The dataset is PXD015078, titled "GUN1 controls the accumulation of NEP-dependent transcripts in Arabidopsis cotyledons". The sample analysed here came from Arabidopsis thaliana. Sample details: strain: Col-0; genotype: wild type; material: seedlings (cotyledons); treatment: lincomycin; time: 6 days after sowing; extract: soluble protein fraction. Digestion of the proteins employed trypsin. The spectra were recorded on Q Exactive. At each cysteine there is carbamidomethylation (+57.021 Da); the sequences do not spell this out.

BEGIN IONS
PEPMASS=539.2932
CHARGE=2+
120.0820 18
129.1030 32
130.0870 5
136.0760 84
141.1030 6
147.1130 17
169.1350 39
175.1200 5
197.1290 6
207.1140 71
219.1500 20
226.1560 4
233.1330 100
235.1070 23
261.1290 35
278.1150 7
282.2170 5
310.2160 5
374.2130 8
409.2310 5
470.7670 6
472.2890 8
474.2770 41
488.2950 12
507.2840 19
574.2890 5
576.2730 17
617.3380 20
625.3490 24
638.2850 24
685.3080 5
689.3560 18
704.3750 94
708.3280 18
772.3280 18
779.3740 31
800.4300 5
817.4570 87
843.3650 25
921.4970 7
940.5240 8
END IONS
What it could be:
  M[Oxidation]IISEANRK | almost certain
Molecular formula: C44H80N14O15S | Theoretical neutral mass: 1076.5648 Da | Precursor error: +6.5 ppm | Share of listed intensity explained: 44% | Order not fixed by the main ion series: M1-I2, A6-R8
Assignments: a(2) 233.1330; y(6) 704.3750; y(7) 817.4570; b(2) 261.1290; y(1)-18 129.1030; y(5) 617.3380; y(1) 147.1130; y(4) 488.2950; b(3) 374.2130; b(2)-64 197.1290; y(1)-17 130.0870; y(7)-17 800.4300; b(3)-64 310.2160; y(7)^2 409.2310